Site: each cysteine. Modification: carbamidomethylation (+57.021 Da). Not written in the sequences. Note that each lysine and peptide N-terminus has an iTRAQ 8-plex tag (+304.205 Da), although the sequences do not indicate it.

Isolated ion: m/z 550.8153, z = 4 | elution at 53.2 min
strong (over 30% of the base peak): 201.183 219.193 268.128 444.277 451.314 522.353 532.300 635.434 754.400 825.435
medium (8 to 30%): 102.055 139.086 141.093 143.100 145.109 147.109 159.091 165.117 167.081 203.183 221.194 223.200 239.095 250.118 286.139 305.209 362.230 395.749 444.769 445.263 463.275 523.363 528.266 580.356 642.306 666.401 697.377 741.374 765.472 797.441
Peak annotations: 451.314 = y1+ +K | 522.353 = y2+ +A | 635.434 = y3+ +L | 362.230 = b1+ +G | 463.275 = b2+ +T | 697.377 = b4+ +SF | 754.400 = b5+ +G | 825.435 = b6+ +A | 445.263 = b2-H2O+ | 532.300 = b3-H2O+ | 797.441 = a6+ | 268.128 = internal PST-H2O | 286.139 = internal PST | 528.266 = internal PSTLE | 642.306 = internal PSTLEN | 102.055 = imm E | 305.209 = cleaved tag
Possible sequences:
* GTSFGAPSTLENVLAK | almost certain
Modifications: only the fixed ones
Mass error: -1.8 ppm
Share of listed intensity explained: 55%
Bond coverage: 8 of 15
Protein match: glutamate-1-semialdehyde 2,1-aminomutase (PCOR1329_LOCUS13405, A0ABN9QQ86)
Residues: 176-191
Measured neutral mass: 2199.232 Da

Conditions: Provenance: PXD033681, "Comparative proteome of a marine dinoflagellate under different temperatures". Taxonomy: Prorocentrum donghaiense. The study asks how temperature changes the proteome of the marine dinoflagellate Prorocentrum donghaiense. Cultures were acclimated semi-continuously at 19, 22, 25 and 28 °C, and two biological replicates per temperature were combined in one iTRAQ 8-plex set that was fractionated before LC-MS/MS. Sample conditions: material: cells; medium: K medium in filtered seawater (30 psu); itraq mix: 19, 22, 25 and 28 °C, two biological replicates each. The sample was digested using trypsin. The peptide ions were fragmented by HCD; the mass spectrometer was Q Exactive.